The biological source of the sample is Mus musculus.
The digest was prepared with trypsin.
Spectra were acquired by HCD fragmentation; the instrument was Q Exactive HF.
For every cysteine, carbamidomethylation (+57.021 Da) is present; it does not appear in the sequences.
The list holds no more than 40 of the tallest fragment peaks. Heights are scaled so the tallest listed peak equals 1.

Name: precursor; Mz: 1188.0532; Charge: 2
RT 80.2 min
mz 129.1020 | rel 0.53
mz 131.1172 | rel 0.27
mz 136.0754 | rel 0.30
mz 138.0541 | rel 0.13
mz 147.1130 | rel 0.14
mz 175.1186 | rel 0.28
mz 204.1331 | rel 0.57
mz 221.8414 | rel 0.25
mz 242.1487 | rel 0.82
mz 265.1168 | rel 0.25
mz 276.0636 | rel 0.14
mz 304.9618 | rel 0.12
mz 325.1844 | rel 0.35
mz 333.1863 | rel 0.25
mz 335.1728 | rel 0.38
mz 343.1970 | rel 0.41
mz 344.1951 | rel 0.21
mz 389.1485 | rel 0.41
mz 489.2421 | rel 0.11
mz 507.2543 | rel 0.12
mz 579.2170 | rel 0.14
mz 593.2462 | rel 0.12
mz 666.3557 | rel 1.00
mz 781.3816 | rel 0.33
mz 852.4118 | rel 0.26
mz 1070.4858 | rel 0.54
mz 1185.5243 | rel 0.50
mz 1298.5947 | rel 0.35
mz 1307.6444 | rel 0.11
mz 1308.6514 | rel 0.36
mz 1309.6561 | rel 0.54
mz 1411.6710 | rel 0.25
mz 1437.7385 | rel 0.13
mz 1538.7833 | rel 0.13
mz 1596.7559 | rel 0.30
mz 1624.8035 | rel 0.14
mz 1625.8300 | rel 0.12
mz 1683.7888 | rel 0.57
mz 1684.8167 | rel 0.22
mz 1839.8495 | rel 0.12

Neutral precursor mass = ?
The value is 2374.092 Da, the product of (m/z − 1.00728) and 2.

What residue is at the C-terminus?
Arginine (R).

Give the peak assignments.
y1 175.1186
internal-QL 242.1487
internal-CD 276.0636
y3 333.1863
b3 389.1485
b5 593.2462
y6 666.3557
y7 781.3816
y8 852.4118
y10 1070.4858
y11 1185.5243
y12 1298.5947
y13 1411.6710
y15 1596.7559
y16 1683.7888
y18 1839.8495

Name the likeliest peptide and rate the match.
LCDFGVSGQLIDSMAN(+0.98)SFVGTR
Confidence: 99%
Other candidates: none close

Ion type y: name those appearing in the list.
y1, y3, y6, y7, y8, y10, y11, y12, y13, y15, y16 and y18.